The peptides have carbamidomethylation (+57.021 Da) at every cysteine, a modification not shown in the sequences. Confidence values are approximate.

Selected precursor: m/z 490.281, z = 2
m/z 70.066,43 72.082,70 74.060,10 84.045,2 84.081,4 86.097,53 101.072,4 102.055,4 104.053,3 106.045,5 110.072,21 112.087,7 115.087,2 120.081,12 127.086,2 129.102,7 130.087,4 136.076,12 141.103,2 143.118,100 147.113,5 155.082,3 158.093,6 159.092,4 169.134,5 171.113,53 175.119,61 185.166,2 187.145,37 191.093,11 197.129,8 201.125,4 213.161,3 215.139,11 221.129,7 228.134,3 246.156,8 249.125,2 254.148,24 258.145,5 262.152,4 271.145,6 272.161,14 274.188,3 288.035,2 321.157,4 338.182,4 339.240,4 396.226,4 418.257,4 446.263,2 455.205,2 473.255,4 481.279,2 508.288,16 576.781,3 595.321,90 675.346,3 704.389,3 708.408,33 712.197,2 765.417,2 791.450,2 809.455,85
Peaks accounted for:
175.119,y(1) +R
338.182,y(2) +Y
508.288,y(4) +GL
595.321,y(5) +S
708.408,y(6) +L
809.455,y(7) +T
171.113,b(2) +AV
272.161,b(3) +T
158.093,y(1)-NH3
321.157,y(2)-NH3
791.450,y(7)-H2O
396.226,y(7)-H2O^2
254.148,b(3)-H2O
143.118,a(2)
481.279,prec-H2O^2
187.145,int. TL-CO
197.129,int. TL-H2O
201.125,int. VT
215.139,int. TL
258.145,int. LSG
72.082,imm. V
74.060,imm. T
86.097,imm. L/I
112.087,imm. R-NH3
136.076,imm. Y
Best candidate: AVTLSGLYR
Match probability: 99%
Alternatives: none
Mods: none
Intensity explained: 77%
Cleavages seen: 6 of 8
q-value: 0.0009
Protein: Glutamate synthase (NADPH) large chain (gltB1, A0ABY3ZAX9)
Protein positions: 605-613
Taxon: Streptomyces rimosus
Order not fixed by the main ion series: A1-V2, G6-L7

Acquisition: The sample is from Streptomyces rimosus subsp. rimosus. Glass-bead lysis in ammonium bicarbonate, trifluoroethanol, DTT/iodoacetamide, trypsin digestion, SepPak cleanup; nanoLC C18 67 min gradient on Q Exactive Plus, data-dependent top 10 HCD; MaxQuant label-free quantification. Conditions of this sample: material: cells. Digestion: trypsin. Processing: isotope clusters collapsed and converted to charge 1; other peaks left as measured.